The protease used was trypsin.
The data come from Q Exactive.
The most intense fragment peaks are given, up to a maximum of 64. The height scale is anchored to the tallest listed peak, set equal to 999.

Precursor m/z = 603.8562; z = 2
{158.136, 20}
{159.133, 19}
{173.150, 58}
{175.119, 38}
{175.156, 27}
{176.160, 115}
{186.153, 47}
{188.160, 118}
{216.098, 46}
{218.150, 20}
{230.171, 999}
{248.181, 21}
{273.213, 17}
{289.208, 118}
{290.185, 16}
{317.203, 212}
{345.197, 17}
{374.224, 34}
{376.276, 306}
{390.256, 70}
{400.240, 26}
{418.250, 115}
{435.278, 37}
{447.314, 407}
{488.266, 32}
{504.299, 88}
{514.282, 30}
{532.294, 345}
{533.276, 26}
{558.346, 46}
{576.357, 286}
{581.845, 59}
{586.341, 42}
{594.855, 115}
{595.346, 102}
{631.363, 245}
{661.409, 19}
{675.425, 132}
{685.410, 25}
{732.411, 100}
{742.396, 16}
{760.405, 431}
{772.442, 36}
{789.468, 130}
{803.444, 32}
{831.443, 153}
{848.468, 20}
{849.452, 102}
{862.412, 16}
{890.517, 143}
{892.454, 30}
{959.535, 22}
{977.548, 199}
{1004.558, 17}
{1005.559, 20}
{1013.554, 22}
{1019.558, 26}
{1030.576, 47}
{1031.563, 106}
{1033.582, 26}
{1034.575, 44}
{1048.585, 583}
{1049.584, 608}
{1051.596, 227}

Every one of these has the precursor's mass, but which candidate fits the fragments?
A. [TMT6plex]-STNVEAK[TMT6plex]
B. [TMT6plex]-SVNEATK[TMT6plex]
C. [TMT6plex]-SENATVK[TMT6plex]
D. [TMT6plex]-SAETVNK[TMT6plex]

A
Matched fragment ions of the b and y series: 12 for A, 4 for B, 4 for C and 4 for D.

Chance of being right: 0.99
What each peak is:
216.098	int(TN)
230.171	intact tag
289.208	a1
317.203	b1
376.276	y1
390.256	a2
400.240	b2-H2O
418.250	b2
447.314	y2
504.299	a3
514.282	b3-H2O
532.294	b3
558.346	y3-H2O
576.357	y3
594.855	p-H2O++
595.346	p-NH3++
631.363	b4
675.425	y4
732.411	a5
742.396	b5-H2O
760.405	b5
772.442	y5-NH3
789.468	y5
803.444	a6
831.443	b6
890.517	y6